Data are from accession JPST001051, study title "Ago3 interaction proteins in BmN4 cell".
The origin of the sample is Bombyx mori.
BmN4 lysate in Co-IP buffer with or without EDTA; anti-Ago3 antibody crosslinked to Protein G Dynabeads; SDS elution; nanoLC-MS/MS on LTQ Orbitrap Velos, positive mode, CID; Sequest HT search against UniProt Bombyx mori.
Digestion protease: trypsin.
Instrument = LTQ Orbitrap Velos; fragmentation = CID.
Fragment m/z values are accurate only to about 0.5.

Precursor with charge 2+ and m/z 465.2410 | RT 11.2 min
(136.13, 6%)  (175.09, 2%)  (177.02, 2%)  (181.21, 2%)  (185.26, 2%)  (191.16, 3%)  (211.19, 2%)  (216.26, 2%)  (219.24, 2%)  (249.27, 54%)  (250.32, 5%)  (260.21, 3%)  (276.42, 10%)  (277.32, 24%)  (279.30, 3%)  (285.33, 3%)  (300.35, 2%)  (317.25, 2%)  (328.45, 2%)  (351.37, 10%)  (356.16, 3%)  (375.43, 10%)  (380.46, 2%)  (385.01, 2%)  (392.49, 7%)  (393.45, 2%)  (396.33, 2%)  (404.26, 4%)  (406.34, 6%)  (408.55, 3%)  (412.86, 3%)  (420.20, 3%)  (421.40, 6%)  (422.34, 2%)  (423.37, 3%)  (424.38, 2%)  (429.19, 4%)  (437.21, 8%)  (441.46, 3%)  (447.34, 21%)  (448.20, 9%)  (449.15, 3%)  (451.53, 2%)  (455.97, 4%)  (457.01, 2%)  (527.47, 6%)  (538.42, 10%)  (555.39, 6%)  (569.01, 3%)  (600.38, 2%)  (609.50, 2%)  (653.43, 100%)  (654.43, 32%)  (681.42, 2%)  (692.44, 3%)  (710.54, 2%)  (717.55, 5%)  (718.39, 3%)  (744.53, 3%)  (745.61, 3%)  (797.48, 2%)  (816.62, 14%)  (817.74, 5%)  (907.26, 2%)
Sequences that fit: {"IYDYVTR": "99%"}
PTMs: none; Chemical formula: C43H64N10O13; Monoisotopic mass: 928.4654 Da; Matched intensity: 52%; Bond coverage: 5 of 6; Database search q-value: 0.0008; From protein: DNA topoisomerase (A0A8R1WFE6); Residues: 407-413; Precursor neutral mass: 928.467 Da; Residues whose order the peaks leave open: T6-R7
Peak annotations:
immonium Y: 136.13
a2+: 249.27
y2+: 276.42
b2+: 277.32
y3+: 375.43
y4+: 538.42
b4+: 555.39
y5+: 653.43
y6+: 816.62
y6+ isotope: 817.74